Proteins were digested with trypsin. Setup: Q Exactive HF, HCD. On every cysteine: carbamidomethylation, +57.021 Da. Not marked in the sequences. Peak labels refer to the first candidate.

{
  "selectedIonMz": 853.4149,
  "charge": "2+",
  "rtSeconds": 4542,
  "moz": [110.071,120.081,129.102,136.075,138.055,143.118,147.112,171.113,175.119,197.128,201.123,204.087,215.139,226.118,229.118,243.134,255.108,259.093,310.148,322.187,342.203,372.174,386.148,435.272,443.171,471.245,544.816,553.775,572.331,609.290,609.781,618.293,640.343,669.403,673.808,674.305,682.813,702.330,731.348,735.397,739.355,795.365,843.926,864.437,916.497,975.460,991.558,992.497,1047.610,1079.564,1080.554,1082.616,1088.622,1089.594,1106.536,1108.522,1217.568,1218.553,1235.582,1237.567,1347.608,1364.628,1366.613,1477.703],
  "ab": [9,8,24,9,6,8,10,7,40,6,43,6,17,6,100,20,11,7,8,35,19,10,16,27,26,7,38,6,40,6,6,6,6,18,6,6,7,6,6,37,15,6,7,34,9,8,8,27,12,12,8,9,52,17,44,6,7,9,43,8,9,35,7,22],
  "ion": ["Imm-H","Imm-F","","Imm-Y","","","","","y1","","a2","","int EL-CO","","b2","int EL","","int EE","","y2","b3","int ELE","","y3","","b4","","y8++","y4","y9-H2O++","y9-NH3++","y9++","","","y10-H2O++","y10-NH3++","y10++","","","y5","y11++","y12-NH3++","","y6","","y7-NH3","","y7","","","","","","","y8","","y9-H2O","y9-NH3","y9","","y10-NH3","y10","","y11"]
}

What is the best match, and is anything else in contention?
VELEENQEYHLFR
Conf.: 99%

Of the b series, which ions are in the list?
b2, b3 and b4.

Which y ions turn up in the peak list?
y1, y2, y3, y4, y5, y6, y7, y8, y9, y10 and y11.

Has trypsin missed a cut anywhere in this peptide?
Count: 0.

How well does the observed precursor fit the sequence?
Against the calculated m/z of 853.4127, the error is +2.6 ppm.